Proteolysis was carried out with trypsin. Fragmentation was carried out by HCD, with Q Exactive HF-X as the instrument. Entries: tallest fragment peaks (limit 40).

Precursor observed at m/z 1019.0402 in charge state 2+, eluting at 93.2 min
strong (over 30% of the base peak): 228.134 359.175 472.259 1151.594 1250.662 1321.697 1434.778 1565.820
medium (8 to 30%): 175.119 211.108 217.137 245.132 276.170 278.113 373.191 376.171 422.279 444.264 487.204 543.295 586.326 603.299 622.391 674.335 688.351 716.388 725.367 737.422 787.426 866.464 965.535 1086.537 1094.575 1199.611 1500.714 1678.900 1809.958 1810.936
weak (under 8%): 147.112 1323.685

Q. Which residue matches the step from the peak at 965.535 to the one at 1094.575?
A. Here the gap is 129.040, a match for glutamate (E) with its residue mass of 129.043.

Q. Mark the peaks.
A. {"y1": 147.112, "b2-NH3": 211.108, "int MI-CO": 217.137, "b2": 228.134, "int MI": 245.132, "int FK": 276.170, "b3": 359.175, "int QMI": 373.191, "int MIM": 376.171, "y3": 422.279, "a4": 444.264, "b4": 472.259, "b5": 603.299, "y5": 622.391, "b6": 716.388, "y6": 737.422, "b7": 787.426, "y7": 866.464, "y8": 965.535, "y9": 1094.575, "y10": 1151.594, "y11": 1250.662, "y12": 1321.697, "y13": 1434.778, "y14": 1565.820, "y15": 1678.900, "y16": 1809.958}

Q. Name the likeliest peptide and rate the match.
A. VQMIMLAVGEVEDSIFKK, 99%

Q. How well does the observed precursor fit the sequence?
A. By calculation the m/z is 1019.0416, which means an error of -1.4 ppm.

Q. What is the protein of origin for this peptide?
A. 5'-3' exoribonuclease 2 (Xrn2, Q9DBR1), residues 389 to 406.

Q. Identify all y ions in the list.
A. y1, y3, y5, y6, y7, y8, y9, y10, y11, y12, y13, y14, y15 and y16.

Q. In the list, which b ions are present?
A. b2, b3, b4, b5, b6 and b7.